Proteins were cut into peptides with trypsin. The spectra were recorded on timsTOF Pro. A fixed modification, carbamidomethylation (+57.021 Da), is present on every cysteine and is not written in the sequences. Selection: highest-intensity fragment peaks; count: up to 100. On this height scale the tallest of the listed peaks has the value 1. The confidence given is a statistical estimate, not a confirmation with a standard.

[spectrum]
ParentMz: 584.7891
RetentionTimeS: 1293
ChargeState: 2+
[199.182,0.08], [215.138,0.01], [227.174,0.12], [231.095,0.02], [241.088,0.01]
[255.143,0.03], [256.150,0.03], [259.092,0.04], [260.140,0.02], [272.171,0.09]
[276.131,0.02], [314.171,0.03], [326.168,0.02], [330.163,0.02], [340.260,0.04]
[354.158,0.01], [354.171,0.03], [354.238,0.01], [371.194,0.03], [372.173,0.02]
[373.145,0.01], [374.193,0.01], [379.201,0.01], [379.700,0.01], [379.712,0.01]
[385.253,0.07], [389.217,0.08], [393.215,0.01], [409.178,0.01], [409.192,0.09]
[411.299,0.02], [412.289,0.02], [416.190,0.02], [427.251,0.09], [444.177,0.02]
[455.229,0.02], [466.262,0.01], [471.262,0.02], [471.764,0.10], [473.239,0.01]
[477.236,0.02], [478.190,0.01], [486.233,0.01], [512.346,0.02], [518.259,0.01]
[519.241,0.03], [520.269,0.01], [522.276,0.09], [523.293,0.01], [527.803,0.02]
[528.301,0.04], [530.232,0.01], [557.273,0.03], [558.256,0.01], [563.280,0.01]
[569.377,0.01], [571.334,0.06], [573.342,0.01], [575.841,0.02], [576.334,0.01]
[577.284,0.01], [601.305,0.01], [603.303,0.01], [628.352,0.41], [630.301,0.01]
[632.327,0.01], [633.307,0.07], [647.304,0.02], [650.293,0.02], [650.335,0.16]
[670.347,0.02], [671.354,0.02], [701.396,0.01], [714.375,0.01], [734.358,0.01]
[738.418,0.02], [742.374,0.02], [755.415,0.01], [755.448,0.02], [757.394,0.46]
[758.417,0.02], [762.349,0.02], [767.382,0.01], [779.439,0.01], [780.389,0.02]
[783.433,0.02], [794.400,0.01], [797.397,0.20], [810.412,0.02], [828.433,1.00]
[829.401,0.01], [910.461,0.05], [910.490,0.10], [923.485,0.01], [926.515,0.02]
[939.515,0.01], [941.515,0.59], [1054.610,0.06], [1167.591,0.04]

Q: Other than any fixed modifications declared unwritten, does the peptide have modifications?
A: None to report.

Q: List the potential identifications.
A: EELFQIMMK (99%)

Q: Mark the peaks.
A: a2+ = 231.095, b2+ = 259.092, y2-H2O+ = 260.140, b3-H2O+ = 354.171, b3+ = 372.173, y3+ = 409.192, b4+ = 519.241, y8++ = 520.269, y4+ = 522.276, y5-NH3+ = 633.307, b5+ = 647.304, y5+ = 650.335, b6-H2O+ = 742.374, y6-NH3+ = 780.389, y6+ = 797.397, y7+ = 910.490